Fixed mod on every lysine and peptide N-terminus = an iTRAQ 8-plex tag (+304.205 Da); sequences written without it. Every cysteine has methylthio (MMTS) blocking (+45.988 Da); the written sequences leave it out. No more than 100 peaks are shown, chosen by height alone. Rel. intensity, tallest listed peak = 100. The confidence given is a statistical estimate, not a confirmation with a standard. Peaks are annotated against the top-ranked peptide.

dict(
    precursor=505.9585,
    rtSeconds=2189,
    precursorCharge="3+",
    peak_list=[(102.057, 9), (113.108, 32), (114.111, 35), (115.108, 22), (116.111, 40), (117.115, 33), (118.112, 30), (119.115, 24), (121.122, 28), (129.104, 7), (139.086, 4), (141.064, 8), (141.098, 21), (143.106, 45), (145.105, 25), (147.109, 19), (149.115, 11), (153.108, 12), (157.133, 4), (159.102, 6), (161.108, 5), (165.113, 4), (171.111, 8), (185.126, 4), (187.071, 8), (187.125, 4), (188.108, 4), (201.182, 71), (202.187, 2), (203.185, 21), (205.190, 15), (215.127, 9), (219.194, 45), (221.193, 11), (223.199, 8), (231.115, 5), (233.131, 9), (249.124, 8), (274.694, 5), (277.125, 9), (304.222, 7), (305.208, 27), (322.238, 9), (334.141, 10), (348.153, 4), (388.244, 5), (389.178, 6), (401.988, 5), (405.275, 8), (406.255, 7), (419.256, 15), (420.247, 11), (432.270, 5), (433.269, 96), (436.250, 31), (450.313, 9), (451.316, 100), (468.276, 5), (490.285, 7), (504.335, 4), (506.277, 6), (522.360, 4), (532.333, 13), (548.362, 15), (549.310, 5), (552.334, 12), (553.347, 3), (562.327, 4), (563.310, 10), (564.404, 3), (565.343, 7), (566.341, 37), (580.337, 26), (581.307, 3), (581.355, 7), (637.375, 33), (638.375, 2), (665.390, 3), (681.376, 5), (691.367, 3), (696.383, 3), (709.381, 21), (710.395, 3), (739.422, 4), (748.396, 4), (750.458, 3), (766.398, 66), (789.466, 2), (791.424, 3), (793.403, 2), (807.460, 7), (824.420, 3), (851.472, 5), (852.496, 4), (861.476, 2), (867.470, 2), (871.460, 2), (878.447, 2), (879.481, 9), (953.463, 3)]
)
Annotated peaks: 451.316 y1 | 566.341 y2 | 637.375 y3 | 750.458 y4 | 433.269 b1 | 580.337 b2 | 709.381 b3 | 766.398 b4 | 879.481 b5 | 549.310 y2-NH3 | 789.466 y5-H2O | 562.327 b2-H2O | 563.310 b2-NH3 | 691.367 b3-H2O | 748.396 b4-H2O | 861.476 b5-H2O | 405.275 a1 | 681.376 a3 | 305.208 whole tag | 113.108 reporter | 114.111 reporter | 115.108 reporter | 116.111 reporter | 117.115 reporter | 118.112 reporter | 119.115 reporter | 121.122 reporter | 638.375 y3 M+1
Plausible peptides: {"QFEGLADK": 0.99}
PTMs: only the fixed ones | Precursor error: -1.2 ppm | Bond coverage: 7 of 7 | Stretches of unproven order: none

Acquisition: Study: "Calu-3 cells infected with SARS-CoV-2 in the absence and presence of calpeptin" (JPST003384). Sample source (organism): Homo sapiens. Experimental condition: strain: Calu-3; material: cells. The digestion used trypsin. Instrument: TripleTOF 5600.